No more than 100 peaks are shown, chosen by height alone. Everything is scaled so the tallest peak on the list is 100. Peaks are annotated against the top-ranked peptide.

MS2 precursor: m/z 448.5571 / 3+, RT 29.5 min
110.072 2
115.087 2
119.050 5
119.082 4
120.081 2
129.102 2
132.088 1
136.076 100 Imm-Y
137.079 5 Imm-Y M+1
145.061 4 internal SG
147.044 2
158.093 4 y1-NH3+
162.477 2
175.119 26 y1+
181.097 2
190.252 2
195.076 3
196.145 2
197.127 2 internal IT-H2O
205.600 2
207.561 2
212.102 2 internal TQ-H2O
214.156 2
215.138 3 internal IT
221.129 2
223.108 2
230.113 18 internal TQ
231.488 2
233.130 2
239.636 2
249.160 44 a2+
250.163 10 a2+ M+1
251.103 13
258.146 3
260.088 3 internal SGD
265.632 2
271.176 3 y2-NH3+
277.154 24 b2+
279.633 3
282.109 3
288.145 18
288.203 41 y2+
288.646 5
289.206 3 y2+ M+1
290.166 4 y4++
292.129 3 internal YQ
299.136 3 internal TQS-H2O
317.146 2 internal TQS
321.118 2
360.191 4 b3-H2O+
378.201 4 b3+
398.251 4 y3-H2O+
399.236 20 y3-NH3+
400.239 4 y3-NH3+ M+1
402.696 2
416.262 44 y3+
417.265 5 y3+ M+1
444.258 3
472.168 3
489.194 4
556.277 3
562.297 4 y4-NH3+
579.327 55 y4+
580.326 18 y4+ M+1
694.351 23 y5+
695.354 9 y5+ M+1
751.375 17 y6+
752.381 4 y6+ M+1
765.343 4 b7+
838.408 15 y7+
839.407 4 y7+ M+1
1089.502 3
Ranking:
1) YITQSGDYQLR, probability 99%
Modified residues: none | Error: -1.7 ppm | Share of listed intensity explained: 83% | Bonds covered: 9 of 10 | Protein: AP-1 complex subunit mu-2 (AP1M2, Q9Y6Q5) | Residues: 411-421 | Precursor neutral mass: 1342.649 Da

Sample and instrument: organism=Homo sapiens. Protein digestion was performed with trypsin. Precursor fragmentation: HCD.